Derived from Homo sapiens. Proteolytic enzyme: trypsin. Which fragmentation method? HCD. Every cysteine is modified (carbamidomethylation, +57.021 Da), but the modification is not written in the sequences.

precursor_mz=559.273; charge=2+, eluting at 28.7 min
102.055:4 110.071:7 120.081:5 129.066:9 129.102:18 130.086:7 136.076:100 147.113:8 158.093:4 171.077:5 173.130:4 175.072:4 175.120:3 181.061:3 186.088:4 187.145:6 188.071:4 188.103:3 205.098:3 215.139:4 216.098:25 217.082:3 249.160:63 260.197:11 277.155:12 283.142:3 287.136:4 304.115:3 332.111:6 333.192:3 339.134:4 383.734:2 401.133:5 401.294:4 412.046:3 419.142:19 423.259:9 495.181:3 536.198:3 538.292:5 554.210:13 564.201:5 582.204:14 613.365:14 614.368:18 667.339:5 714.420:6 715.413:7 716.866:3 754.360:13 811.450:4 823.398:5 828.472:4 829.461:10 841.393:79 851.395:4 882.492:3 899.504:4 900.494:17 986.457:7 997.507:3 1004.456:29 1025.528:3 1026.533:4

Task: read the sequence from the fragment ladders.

With a charge of 2+, the precursor at m/z 559.273 amounts to 1116.531 Da as a neutral molecule.

Stepping through the y ions from the C-terminus, beginning from water plus a proton (19.018):
y1 147.113: +128.095 = K
y2 260.197: +113.084 = L/I
y3 423.259: +163.062 = Y
y4 538.292: +115.033 = D
y6 754.360: +216.068 = a mass that would fit D + T, or E + S
y7 841.393: +87.033 = S
y8 1004.456: +163.063 = Y
Difference between MH+ and the last y ion: 113.08 = L/I

Together the steps give LYS{216.068}DYLK, with each open stretch written as its mass. Mass does not tell L from I, so L stands for either.

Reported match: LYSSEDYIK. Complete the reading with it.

216.068 = SE (calculated 216.075)
Calculated mass 1116.534 Da; observed 1116.531 Da.

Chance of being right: 0.99
Annotated peaks:
147.11 y1+ +K
260.20 y2+ +I
423.26 y3+ +Y
538.29 y4+ +D
754.36 y6+ +SE
841.39 y7+ +S
1004.46 y8+ +Y
277.16 b2+ +LY
129.10 y1-H2O+
130.09 y1-NH3+
249.16 a2+
175.07 internal-SS
217.08 internal-SE
304.12 internal-SSE
332.11 internal-SED
419.14 internal-SSED
102.06 E immonium
136.08 Y immonium